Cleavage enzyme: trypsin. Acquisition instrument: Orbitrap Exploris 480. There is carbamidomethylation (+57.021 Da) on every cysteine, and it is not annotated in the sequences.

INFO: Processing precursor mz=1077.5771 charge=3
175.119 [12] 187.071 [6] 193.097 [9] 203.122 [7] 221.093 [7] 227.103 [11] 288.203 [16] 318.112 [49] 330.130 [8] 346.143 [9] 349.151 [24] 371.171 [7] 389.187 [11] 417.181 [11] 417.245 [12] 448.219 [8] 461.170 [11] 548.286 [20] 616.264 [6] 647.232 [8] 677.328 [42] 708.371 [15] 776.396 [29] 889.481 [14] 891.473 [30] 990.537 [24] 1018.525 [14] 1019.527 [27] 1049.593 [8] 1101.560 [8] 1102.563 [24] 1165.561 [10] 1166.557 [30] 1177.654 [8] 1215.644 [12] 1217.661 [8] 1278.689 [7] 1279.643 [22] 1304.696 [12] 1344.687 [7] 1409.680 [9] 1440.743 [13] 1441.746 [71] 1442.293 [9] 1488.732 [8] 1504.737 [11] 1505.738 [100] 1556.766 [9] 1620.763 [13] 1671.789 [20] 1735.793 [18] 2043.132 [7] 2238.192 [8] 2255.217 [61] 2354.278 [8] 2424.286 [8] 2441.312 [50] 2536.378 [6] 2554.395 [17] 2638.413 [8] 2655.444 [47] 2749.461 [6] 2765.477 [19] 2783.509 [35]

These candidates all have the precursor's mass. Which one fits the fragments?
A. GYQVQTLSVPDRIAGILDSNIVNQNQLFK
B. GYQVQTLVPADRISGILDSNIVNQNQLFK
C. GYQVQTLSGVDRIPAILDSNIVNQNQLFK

A; GYQVQTLSVPDRIAGILDSNIVNQNQLFK. Matched b and y ions stand at 17 for A, 13 for B and 14 for C.

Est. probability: 99%
Peak identities: y_7 891.473, y_8 990.537, y_10 1217.661, y_11 1304.696, y_18 2043.132, y_20 2255.217, y_21 2354.278, y_21++ 1177.654, y_22 2441.312, y_23 2554.395, y_24 2655.444, y_25 2783.509, b_2 221.093, b_3 349.151, b_4 448.219, b_6 677.328, b_12 1344.687, y_20-NH3 2238.192, y_22-NH3 2424.286, y_23-H2O 2536.378, y_24-NH3 2638.413, y_25-H2O 2765.477, b_13-NH3 1440.743, a_2 193.097
Likely interfering peptide: ADMVDDPELM[Oxidation]ELVEMEIR, charge 2, m/z 1075.99; its peaks: y_1 175.119, b_2 187.071, y_2 288.203, b_3 318.112, b_4 417.181, y_3 417.245, y_4 548.286, b_6 647.232, y_6 776.396, y_7 889.481, y_8 1018.525, y_9 1165.561, y_12 1504.737